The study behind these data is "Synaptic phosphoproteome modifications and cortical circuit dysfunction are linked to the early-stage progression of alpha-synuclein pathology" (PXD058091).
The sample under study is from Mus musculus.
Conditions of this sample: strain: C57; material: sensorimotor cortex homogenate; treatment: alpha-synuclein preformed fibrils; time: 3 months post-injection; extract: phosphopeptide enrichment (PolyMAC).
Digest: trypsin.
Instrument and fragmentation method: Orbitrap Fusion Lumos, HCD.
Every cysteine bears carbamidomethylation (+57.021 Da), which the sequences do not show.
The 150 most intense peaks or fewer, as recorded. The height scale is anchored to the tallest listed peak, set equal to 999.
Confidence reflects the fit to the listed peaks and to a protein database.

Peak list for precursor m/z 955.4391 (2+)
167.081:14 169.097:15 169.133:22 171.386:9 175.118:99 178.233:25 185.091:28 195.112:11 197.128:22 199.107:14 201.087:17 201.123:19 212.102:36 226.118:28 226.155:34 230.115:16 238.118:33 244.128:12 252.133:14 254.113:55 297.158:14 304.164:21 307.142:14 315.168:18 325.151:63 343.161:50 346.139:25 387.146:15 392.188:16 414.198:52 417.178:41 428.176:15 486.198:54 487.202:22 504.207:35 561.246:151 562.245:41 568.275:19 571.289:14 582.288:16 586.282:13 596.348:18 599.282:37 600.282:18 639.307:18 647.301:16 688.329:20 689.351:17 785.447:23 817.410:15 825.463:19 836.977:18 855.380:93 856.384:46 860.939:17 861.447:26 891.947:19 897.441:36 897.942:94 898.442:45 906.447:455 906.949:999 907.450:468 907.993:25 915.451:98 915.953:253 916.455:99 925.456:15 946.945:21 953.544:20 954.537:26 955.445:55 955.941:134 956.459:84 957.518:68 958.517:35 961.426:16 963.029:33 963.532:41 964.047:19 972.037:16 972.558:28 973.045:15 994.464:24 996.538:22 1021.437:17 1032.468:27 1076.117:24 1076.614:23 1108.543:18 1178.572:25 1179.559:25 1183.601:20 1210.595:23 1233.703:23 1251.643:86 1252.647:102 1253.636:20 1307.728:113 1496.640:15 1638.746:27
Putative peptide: [Gln->pyro-Glu]-QSFASLALRPQS[Phospho]PCER (confidence 99%)
Theoretical neutral mass: 1908.8553 Da
Matched intensity: 27%
Backbone bonds with an ion: 9 of 15
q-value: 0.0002
Source protein: Ankyrin 3, epithelial (Ank3, S4R2S8)
Protein positions: 1410-1425
Organism: Mus musculus
Neutral mass: 1908.864 Da
Stretches of unproven order: Q1-F3, L8-R9, P10-S12, P13-C14
Annotated peaks: y1+ at 175.12, y2+ at 304.16, b3+ at 346.14, b4+ at 417.18, b5-H2O+ at 486.20, b5-H2O+ M+1 at 487.20, b5+ at 504.21, y4+ at 561.25, y4+ M+1 at 562.25, b6-H2O+ at 599.28, b6-H2O+ M+1 at 600.28, y10++ at 647.30, b7+ at 688.33, y7-H3PO4+ at 855.38, y7-H3PO4+ M+1 at 856.38, precursor-H3PO4++ at 906.45, b9+ at 957.52, b9+ M+1 at 958.52, b12-H3PO4+ at 1251.64, b12-H3PO4+ M+1 at 1252.65